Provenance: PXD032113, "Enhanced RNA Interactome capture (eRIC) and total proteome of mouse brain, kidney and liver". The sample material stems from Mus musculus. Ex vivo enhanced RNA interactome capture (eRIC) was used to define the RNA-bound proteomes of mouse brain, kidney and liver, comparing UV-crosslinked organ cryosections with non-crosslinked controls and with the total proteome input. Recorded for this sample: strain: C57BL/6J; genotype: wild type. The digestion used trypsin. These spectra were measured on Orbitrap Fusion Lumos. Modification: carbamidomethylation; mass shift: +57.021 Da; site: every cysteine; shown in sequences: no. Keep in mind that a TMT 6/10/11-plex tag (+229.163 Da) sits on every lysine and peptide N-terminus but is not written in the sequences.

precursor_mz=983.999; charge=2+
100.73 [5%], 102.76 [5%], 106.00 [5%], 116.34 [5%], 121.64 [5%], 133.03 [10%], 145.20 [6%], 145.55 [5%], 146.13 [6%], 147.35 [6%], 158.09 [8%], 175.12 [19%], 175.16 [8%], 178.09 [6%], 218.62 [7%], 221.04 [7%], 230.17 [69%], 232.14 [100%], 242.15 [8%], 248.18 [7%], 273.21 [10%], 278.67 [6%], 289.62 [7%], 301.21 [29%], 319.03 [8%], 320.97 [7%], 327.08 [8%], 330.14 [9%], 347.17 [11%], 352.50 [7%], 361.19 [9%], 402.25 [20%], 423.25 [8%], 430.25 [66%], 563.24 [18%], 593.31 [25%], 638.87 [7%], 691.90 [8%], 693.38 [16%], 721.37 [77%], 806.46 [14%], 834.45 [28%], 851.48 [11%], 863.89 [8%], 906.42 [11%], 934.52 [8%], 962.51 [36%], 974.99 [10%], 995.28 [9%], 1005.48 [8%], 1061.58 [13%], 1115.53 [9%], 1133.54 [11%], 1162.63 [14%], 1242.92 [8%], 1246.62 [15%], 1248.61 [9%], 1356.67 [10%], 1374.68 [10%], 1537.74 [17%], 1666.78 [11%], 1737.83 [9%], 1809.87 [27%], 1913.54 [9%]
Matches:
* AEYQLQVTLESEDGR	high, 99%
Modified residues: only the fixed ones
Backbone bonds with an ion: 12 of 14
Protein: Cadherin-16 (Cdh16, O88338)
Residues whose order the peaks leave open: L9-E10, S11-E12
Identified fragments: [(175.12, "y1 +R"), (232.14, "y2 +G"), (347.17, "y3 +D"), (563.24, "y5 +SE"), (906.42, "y8 +TLE"), (1005.48, "y9 +V"), (1133.54, "y10 +Q"), (1246.62, "y11 +L"), (1374.68, "y12 +Q"), (1537.74, "y13 +Y"), (1666.78, "y14 +E"), (301.21, "b1 +A"), (430.25, "b2 +E"), (593.31, "b3 +Y"), (721.37, "b4 +Q"), (834.45, "b5 +L"), (962.51, "b6 +Q"), (1061.58, "b7 +V"), (1162.63, "b8 +T"), (158.09, "y1-NH3"), (330.14, "y3-NH3"), (1115.53, "y10-H2O"), (1356.67, "y12-H2O"), (273.21, "a1"), (402.25, "a2"), (693.38, "a4"), (806.46, "a5"), (934.52, "a6"), (974.99, "parent-H2O++"), (242.15, "int(QL)"), (230.17, "intact tag")]